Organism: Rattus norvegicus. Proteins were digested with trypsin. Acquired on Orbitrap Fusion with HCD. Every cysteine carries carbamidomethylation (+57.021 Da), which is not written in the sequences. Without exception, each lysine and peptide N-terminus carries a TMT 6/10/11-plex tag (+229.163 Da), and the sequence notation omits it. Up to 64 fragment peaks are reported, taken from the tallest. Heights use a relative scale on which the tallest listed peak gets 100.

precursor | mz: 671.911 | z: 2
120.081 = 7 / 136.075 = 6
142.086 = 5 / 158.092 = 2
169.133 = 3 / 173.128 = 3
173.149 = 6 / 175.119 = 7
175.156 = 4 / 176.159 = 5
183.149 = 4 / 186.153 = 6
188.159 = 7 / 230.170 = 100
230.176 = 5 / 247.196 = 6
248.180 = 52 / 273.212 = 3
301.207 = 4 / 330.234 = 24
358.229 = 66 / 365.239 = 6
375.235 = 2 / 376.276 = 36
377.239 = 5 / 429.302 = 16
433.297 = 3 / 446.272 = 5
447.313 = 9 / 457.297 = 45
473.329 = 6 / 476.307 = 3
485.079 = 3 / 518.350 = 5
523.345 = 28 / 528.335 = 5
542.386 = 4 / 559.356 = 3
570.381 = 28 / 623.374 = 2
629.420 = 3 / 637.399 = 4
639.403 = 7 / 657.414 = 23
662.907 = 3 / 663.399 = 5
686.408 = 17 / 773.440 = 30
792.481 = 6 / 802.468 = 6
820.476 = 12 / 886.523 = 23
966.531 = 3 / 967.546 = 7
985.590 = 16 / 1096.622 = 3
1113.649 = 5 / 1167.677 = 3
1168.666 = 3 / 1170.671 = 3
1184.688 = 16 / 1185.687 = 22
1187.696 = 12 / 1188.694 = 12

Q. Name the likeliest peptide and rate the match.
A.
1) QVLSYFK [99%]

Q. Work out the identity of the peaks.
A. whole tag at 230.170 | b1 at 358.229 | b2 at 457.297 | y1 at 376.276 | y4 at 773.440 | y2 at 523.345 | b3 at 570.381 | a1 at 330.234 | b4 at 657.414 | y5 at 886.523 | y3 at 686.408 | a2 at 429.302 | y6 at 985.590 | b5 at 820.476 | b4-18 at 639.403 | b6 at 967.546 | F immonium at 120.081 | Y immonium at 136.075 | b5-18 at 802.468 | a5 at 792.481 | p-17(2+) at 663.399 | a3 at 542.386 | a4 at 629.420 | p-18(2+) at 662.907

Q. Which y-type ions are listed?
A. y1, y2, y3, y4, y5 and y6.

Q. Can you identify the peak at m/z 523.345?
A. At m/z 523.345 the ion is y2, which denotes the last 2 residues (FK), charge 1+.

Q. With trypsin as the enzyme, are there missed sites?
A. Missed sites: 0.

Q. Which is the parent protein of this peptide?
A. Endothelial cell-selective adhesion molecule (Esam, Q6AYD4), residues 86 to 92.